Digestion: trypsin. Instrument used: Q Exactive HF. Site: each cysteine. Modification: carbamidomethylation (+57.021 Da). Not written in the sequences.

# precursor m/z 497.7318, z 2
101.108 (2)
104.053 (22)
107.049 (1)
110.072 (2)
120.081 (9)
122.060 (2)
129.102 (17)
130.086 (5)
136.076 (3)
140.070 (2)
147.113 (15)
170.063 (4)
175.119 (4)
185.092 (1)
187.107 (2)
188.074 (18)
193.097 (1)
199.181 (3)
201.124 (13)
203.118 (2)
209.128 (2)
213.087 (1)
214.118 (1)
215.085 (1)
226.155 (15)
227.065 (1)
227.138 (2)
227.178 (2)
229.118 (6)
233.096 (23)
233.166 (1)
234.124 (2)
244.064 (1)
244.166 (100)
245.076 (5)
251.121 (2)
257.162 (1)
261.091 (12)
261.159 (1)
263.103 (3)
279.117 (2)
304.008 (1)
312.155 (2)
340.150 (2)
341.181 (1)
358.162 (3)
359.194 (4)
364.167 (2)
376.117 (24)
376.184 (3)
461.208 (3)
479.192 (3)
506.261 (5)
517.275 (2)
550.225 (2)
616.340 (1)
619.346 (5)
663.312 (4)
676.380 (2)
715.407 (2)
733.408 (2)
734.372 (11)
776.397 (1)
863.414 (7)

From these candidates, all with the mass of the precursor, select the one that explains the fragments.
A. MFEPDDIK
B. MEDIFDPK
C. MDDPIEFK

Chosen: B (MEDIFDPK). Per candidate, the matched b and y ions number 3 for A, 9 for B and 2 for C.

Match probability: 99%
Annotation: 244.166 y2, 376.117 b3, 233.096 a2, 104.053 imm M, 129.102 y1-H2O, 226.155 y2-H2O, 147.113 y1, 201.124 int(DI-CO), 261.091 b2, 734.372 y6, 120.081 imm F, 863.414 y7, 229.118 int(DI), 245.076 int(ED), 130.086 y1-NH3, 506.261 y4, 619.346 y5, 359.194 y3, 358.162 int(EDI), 263.103 int(FD), 376.184 int(DIF), 340.150 int(EDI-H2O), 101.108 imm K, 227.138 y2-NH3, 227.065 int(ED-H2O), 233.166 int(IF-CO), 185.092 int(DP-CO), 213.087 int(DP), 261.159 int(IF), 341.181 y3-H2O